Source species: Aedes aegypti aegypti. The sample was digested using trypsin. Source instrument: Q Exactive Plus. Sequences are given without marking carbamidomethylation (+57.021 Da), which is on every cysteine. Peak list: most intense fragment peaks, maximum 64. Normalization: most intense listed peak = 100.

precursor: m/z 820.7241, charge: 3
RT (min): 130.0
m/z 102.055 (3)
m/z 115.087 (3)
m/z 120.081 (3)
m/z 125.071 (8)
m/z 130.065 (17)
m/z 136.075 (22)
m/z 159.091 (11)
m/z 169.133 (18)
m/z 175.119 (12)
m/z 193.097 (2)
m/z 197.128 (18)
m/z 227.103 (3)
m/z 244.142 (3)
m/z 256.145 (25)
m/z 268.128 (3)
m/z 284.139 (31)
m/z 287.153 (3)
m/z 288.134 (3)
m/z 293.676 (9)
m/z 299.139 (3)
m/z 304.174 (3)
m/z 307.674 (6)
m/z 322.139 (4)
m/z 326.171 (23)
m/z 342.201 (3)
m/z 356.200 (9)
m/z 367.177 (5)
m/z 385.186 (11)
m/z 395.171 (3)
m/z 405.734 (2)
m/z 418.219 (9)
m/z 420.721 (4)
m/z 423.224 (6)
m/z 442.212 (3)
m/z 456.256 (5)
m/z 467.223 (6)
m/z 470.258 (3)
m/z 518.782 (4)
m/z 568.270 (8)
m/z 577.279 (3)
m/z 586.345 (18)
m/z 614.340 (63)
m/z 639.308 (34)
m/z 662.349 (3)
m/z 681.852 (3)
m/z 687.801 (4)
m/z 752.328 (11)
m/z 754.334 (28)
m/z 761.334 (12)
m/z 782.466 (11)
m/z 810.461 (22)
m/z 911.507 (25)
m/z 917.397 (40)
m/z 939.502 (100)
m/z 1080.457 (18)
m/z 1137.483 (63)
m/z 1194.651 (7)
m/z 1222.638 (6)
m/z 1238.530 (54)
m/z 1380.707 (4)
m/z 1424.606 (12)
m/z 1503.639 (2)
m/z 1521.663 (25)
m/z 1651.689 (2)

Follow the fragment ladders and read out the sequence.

The uncharged mass of the precursor at m/z 820.7241 (3+) is 2459.150 Da.

y ions: C-terminus first, starting mass water plus a proton (19.018):
y1 175.119: +156.101 = R
y3 467.223: +292.104 = a mass that would fit E + Y
y4 568.270: +101.047 = T
y5 639.308: +71.038 = A
y6 754.334: +115.026 = D
y7 917.397: +163.063 = Y
y8 1080.457: +163.060 = Y
y9 1137.483: +57.026 = G
y10 1238.530: +101.047 = T
y11 1424.606: +186.076 = W
y12 1521.663: +97.057 = P
Last y -> MH+ (whole peptide): 938.49 = a gap, left open

From the N-terminus, the b series, with one proton (1.007) as its origin:
b2 304.174: +303.167 = a mass that would fit F + R
b3 418.219: +114.045 = N
b5 614.340: +196.121 = a mass that would fit P + V
b7 810.461: +196.121 = a mass that would fit P + V
b8 939.502: +129.041 = E
b10 1222.638: +283.136 = a mass that would fit P + W
b12 1380.707: +158.069 = a mass that would fit A + S, or G + T

Partial sequence: {303.167}N{196.121}{196.121}EPWTGYYDAT{292.104}R.

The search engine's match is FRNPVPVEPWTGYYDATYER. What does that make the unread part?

FR weighs 303.170, for the gap of 303.167.
PV weighs 196.121, for the gap of 196.121.
PV weighs 196.121, for the gap of 196.121.
YE weighs 292.106, for the gap of 292.104.
The whole peptide comes to 2459.155 Da, against 2459.150 measured.

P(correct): 0.99
Fragment assignments:
E immonium 102.06
F immonium 120.08
Y immonium 136.08
W immonium 159.09
int. PV-28 169.13
y1 175.12
int. PV 197.13
int. EP 227.10
int. PW-28 256.15
int. PW 284.14
b2-17 287.15
int. WT 288.13
b2 304.17
b5^2+ 307.67
int. TGY 322.14
int. PVE 326.17
b6^2+ 356.20
int. PWT-18 367.18
int. PWT 385.19
b7^2+ 405.73
b3 418.22
int. PVEP 423.22
y3 467.22
b8^2+ 470.26
b9^2+ 518.78
y4 568.27
a5 586.35
b5 614.34
y5 639.31
b11^2+ 662.35
b12-18^2+ 681.85
y12-18^2+ 752.33
y6 754.33
y12^2+ 761.33
a7 782.47
b7 810.46
a8 911.51
y7 917.40
b8 939.50
y8 1080.46
y9 1137.48
b10 1222.64
y10 1238.53
b12 1380.71
y11 1424.61
y12-18 1503.64
y12 1521.66